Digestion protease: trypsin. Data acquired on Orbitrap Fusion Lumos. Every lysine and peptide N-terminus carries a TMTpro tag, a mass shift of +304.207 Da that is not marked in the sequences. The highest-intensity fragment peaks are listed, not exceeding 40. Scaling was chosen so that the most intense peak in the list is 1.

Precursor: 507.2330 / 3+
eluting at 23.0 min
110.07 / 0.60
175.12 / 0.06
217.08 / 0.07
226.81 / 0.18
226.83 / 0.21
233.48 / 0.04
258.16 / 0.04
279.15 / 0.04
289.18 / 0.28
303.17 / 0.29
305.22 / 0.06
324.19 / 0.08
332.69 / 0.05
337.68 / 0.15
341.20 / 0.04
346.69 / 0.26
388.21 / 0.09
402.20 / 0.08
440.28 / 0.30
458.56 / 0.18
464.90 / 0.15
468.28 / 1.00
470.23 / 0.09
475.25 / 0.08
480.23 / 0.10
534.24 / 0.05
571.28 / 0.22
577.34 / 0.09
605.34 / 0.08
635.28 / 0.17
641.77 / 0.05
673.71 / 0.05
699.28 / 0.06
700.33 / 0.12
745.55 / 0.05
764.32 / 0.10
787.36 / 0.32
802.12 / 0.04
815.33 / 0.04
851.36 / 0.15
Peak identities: 110.07: imm. H, 175.12: y(1), 217.08: int. SE, 258.16: y(2)-CH4SO, 303.17: b(2) 2+, 305.22: whole tag, 337.68: b(3)-H2O 2+, 346.69: b(3) 2+, 402.20: b(4)-H2O 2+, 440.28: a(1), 468.28: b(1), 534.24: y(4)-CH4SO, 577.34: a(2), 605.34: b(2), 635.28: y(5)-CH4SO, 699.28: y(5), 764.32: y(6)-CH4SO, 851.36: y(7)-CH4SO
Candidate: YHSETEM[+15.9949]M[+15.9949]R (fairly confident, 95%)
Modified residues: oxidation on M7 and oxidation on M8 | Calculated monoisotopic mass: 1518.6768 Da | Precursor error: +0.3 ppm | Bond coverage: 5 of 8 | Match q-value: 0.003 | Measured neutral mass: 1518.677 Da